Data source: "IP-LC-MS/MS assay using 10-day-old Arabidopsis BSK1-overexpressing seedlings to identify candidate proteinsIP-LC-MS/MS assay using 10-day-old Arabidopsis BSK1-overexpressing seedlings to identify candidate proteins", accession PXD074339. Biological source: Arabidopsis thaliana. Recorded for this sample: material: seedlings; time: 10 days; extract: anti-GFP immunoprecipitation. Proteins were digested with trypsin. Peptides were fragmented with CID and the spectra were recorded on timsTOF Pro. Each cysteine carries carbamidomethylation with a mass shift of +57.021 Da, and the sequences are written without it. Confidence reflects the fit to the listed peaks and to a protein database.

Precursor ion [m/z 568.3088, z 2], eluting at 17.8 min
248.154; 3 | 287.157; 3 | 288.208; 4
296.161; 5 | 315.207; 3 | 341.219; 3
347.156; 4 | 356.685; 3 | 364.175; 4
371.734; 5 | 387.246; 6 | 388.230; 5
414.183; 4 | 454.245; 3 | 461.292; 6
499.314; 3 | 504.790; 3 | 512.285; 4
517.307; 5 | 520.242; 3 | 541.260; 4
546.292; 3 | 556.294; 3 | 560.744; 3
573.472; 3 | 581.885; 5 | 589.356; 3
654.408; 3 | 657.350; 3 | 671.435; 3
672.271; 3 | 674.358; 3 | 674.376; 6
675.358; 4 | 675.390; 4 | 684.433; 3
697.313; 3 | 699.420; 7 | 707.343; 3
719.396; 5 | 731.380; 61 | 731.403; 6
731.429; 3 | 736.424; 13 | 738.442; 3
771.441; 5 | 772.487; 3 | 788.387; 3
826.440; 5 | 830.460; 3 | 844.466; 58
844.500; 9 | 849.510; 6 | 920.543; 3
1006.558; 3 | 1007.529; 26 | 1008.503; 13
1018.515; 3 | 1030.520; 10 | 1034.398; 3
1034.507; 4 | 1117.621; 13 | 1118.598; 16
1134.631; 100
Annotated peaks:
b6-NH3(2+) 287.16
y2 288.21
b3-H2O 387.25
b3-NH3 388.23
y4 546.29
y6 674.36
y7 731.38
y8 844.47
y9 1007.53
Leading candidate: KYIGGAEEIR, 0.99
Modified residues: none | Calculated monoisotopic mass: 1134.6033 Da | Matched intensity: 32% | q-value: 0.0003 | Stretches of unproven order: G5-A6, I9-R10